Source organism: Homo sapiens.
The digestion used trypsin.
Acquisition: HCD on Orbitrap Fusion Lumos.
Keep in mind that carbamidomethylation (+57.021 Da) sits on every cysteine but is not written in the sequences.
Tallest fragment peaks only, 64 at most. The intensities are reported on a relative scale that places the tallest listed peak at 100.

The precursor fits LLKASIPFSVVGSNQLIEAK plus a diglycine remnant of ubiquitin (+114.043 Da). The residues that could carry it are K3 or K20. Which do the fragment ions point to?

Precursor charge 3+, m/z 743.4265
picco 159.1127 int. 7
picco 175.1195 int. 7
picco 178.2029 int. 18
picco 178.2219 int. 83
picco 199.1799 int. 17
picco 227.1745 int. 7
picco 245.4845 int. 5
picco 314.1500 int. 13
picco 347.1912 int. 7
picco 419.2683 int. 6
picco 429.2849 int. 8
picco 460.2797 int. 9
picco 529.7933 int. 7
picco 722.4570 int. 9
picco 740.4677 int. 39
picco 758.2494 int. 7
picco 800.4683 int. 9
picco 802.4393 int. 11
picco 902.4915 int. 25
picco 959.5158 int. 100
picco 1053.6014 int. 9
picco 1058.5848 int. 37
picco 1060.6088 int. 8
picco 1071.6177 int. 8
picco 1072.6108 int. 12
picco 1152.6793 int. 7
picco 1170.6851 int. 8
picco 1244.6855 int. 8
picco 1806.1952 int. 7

The fragment evidence, b(6) at 740.4677, y(9) at 959.5158 and y(10) at 1058.5848, agrees with K3 but not with K20. K3 bears the modification, and the peptide is LLK[GG]ASIPFSVVGSNQLIEAK.

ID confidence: high
Fragment ions:
959.5158	y(9)
740.4677	b(6)
1058.5848	y(10)
902.4915	y(8)
199.1799	a(2)
1053.6014	b(9)-H2O
722.4570	b(6)-H2O
460.2797	y(4)
1071.6177	b(9)
1170.6851	b(10)
1244.6855	y(12)
227.1745	b(2)
1152.6793	b(10)-H2O
529.7933	y(10)++
347.1912	y(3)
419.2683	b(7)++